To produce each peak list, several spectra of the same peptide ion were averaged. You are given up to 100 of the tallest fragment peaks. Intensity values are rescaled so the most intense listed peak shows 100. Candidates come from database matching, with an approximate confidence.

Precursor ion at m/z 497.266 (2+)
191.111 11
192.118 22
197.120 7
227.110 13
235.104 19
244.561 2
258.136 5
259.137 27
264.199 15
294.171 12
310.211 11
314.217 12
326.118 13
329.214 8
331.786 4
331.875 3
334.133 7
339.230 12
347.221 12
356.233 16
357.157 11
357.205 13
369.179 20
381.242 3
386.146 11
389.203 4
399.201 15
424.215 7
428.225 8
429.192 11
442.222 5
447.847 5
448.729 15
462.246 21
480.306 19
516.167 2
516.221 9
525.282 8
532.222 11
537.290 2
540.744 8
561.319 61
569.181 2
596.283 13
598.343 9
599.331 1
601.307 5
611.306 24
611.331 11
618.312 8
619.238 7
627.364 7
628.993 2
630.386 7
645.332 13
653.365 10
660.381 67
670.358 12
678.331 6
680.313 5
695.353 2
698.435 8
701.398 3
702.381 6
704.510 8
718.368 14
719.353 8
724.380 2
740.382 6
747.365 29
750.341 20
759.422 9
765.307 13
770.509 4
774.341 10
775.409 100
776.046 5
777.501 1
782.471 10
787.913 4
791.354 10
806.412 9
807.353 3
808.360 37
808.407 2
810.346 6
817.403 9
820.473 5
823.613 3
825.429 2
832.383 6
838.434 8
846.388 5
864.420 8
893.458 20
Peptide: AFDVVN(deam)SIK, very high, 99%
Mods: deamidation on N6
Calculated mass: 992.5179 Da
Bonds covered: 5 of 8
Protein match: Peroxidase 42 (PER42, A5H453)
Residues: 103-111
Species: Zea mays
Ion assignments: 347.22 y3; 462.25 y4; 561.32 y5; 660.38 y6; 775.41 y7; 334.13 b3; 329.21 y3-H2O; 191.11 a2; 429.19 int(DVVN(deam))

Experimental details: Biological source: Zea mays. Frag. method: CID.